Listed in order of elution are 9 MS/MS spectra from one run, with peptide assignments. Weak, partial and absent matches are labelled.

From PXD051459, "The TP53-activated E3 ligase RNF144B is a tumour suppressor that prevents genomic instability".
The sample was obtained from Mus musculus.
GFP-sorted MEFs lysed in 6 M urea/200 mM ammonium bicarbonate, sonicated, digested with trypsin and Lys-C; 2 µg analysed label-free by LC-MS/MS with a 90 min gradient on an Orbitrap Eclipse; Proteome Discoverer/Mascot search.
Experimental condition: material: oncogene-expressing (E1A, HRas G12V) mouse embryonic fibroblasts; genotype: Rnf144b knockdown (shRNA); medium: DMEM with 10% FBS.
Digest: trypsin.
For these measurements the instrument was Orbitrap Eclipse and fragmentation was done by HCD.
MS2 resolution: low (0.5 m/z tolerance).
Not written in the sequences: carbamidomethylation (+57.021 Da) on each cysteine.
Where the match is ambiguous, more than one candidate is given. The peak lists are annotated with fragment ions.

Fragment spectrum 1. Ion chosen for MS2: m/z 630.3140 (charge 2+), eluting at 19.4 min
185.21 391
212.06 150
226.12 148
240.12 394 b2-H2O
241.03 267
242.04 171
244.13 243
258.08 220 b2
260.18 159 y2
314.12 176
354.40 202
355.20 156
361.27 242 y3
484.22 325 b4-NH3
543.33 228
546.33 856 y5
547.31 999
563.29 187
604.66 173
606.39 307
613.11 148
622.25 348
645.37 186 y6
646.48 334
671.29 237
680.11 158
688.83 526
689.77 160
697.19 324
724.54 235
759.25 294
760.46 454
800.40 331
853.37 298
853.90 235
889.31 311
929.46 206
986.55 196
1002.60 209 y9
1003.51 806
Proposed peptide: EQNENVGQTLK
Estimated confidence: 0.99
Elemental formula: C51H86N16O21 | Matched intensity: 22% | Source protein: HAUS augmin-like complex subunit 5 (Haus5, Q9D786)

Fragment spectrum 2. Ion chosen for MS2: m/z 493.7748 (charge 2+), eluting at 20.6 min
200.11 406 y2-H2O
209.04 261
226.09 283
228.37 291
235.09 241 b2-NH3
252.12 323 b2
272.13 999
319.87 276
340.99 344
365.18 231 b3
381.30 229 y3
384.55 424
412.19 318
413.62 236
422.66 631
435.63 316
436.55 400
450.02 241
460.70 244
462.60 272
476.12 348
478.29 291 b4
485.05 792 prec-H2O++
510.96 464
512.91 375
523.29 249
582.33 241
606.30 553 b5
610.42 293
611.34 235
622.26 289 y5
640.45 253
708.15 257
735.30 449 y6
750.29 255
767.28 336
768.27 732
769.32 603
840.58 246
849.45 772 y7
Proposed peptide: HNLIQYAK
Estimated confidence: 0.99
Elemental formula: C45H71N13O12 | Matched intensity: 31%

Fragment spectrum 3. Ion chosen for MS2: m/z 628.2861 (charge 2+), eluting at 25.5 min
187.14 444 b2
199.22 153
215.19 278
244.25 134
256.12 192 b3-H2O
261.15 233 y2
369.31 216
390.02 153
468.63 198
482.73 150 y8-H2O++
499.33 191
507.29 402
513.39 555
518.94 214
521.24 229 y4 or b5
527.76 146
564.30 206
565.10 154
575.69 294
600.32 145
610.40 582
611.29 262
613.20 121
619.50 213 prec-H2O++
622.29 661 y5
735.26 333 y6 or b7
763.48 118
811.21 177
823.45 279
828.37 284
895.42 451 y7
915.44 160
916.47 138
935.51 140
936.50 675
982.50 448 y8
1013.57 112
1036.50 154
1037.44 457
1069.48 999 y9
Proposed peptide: VSSSCLTMENK
Estimated confidence: 0.99
Elemental formula: C49H86N14O20S2 | Matched intensity: 38% | Source protein: Microtubule-actin cross-linking factor 1, isoforms 1/2/3/4 (Macf1, Q9QXZ0)

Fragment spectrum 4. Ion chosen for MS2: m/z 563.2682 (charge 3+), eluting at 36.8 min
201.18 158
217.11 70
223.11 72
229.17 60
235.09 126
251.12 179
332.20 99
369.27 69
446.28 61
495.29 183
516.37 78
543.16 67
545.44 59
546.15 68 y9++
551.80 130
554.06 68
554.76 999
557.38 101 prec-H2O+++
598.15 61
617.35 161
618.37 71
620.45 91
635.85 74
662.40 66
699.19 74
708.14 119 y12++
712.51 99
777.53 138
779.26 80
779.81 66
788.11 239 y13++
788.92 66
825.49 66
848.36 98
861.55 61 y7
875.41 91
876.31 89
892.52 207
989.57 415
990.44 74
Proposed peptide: ICADHTETVNQIMR
Estimated confidence: 0.65

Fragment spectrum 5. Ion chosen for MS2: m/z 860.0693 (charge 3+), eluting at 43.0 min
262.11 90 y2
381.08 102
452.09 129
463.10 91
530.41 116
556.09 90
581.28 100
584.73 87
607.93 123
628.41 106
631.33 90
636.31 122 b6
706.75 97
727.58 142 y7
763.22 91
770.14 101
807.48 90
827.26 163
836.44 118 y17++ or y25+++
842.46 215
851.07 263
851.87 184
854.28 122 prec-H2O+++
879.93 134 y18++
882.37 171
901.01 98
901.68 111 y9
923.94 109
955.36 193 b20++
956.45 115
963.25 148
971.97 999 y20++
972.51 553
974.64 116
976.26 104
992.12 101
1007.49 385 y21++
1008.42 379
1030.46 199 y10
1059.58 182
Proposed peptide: ALGCYAPSSQQGAASVESSGLHSASR
Estimated confidence: 0.90
Elemental formula: C105H168N34O40S | Matched intensity: 38% | Source protein: Ectopic P granules protein 5 homolog (Epg5, Q80TA9)

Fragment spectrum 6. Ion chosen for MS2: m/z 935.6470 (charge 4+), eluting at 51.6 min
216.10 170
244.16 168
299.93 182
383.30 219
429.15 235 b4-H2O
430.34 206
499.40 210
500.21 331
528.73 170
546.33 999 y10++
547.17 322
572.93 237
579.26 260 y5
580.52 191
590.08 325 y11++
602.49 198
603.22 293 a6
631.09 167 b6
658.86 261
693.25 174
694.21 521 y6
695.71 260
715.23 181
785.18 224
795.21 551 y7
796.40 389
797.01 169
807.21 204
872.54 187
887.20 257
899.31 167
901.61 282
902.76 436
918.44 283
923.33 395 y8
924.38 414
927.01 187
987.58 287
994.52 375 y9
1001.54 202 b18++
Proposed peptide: ESDDALTVNEETSEESHQMEGSGVSPAQTDSTSER
Estimated confidence: 0.90
Elemental formula: C146H231N43O70S | Matched intensity: 38% | Source protein: Serine/threonine-protein phosphatase 4 regulatory subunit 2 (Ppp4r2, Q0VGB7)

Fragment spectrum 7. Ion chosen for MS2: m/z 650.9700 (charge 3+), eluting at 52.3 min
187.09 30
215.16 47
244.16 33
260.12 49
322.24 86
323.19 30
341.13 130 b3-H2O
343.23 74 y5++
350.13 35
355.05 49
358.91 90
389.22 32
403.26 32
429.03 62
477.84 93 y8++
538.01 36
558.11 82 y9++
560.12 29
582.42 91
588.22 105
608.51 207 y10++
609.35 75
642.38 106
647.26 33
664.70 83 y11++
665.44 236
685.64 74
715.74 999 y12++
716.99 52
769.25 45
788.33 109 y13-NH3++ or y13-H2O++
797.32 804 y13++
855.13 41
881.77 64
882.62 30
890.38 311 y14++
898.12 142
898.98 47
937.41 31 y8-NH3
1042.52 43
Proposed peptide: ATWYTLTCPGDRPCPR
Estimated confidence: 0.99
Elemental formula: C84H127N25O25S2 | Matched intensity: 62% | Source protein: Rab9 effector protein with kelch motifs (Rabepk, Q8VCH5)

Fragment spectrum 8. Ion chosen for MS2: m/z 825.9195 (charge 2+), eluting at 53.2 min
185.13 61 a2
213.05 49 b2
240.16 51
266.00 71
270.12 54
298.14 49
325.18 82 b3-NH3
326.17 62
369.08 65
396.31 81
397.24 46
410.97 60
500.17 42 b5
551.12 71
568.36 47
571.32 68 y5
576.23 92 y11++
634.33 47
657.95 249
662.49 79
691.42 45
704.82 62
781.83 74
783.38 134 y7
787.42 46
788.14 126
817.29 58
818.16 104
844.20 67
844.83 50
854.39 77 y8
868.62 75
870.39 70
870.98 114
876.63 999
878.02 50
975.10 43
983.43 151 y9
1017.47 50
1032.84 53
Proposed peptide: VLESAPAEAPDGLEPR
Estimated confidence: 0.90
Elemental formula: C71H115N19O26 | Matched intensity: 19% | Source protein: Rap guanine nucleotide exchange factor (GEF) 6 (Rapgef6, Q5NCJ1)

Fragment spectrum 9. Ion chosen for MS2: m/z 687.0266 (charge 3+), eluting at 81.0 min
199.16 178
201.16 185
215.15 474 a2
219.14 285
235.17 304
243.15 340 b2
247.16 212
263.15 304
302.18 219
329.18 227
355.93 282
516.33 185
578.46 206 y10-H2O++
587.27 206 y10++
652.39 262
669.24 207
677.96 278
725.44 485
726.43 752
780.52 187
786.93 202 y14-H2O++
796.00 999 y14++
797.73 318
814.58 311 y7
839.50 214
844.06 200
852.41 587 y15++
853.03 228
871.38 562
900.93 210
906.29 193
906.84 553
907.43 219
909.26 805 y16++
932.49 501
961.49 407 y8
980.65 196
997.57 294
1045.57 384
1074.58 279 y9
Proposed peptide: EIIIDSTNVIFHCAATVR
Estimated confidence: 0.90
Elemental formula: C90H147N25O28S | Matched intensity: 36% | Source protein: Fatty acyl-CoA reductase 1 (Far1, Q922J9)